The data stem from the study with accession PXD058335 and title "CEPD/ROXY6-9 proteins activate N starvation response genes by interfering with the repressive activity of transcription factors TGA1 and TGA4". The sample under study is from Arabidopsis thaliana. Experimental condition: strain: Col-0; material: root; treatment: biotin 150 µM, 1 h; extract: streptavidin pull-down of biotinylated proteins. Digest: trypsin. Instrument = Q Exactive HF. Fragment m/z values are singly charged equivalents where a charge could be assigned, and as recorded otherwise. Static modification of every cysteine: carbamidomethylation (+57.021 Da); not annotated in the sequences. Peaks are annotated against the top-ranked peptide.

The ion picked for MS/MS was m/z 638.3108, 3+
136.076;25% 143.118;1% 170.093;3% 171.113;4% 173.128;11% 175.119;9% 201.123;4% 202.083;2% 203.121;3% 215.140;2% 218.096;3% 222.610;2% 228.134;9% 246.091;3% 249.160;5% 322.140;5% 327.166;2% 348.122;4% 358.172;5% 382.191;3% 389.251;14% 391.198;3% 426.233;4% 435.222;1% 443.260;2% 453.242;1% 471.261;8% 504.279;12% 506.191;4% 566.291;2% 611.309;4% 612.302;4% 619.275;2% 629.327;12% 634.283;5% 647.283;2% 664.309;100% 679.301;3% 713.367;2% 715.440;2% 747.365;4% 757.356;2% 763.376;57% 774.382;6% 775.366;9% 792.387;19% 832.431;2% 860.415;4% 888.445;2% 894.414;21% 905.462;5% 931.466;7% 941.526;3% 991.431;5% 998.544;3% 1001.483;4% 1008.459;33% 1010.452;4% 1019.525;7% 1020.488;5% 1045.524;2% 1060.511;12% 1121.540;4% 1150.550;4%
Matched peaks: 136.076: immonium Y; 143.118: a2; 171.113: b2; 175.119: y1; 202.083: int SN; 215.140: int TL; 218.096: int NM-CO; 228.134: int IN; 246.091: int NM; 322.140: int SAY; 358.172: int GSNV; 382.191: y6++; 389.251: y3; 391.198: int YIN; 435.222: int SAYI; 443.260: a5; 453.242: b5-H2O; 471.261: b5; 504.279: y4; 611.309: b7-H2O; 612.302: b7-NH3; 629.327: b7; 634.283: y10-NH3++; 647.283: y5-NH3; 664.309: y5; 763.376: y6; 774.382: b8-H2O; 775.366: b8-NH3; 792.387: b8; 888.445: b9-NH3; 894.414: y7; 905.462: b9; 991.431: y8-NH3; 1008.459: y8; 1019.525: b10; 1121.540: y9; 1150.550: b11
Best match: IGSNVSAYINMVCDTLR (99%)
Mods: only the fixed ones; Monoisotopic mass: 1911.9183 Da; Error: -4.0 ppm; Intensity explained: 80%; Cleavages seen: 11 of 16; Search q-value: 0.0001; Protein's organism: Arabidopsis thaliana; Order not fixed by the main ion series: I1-G2, S3-V5, S6-A7, T15-L16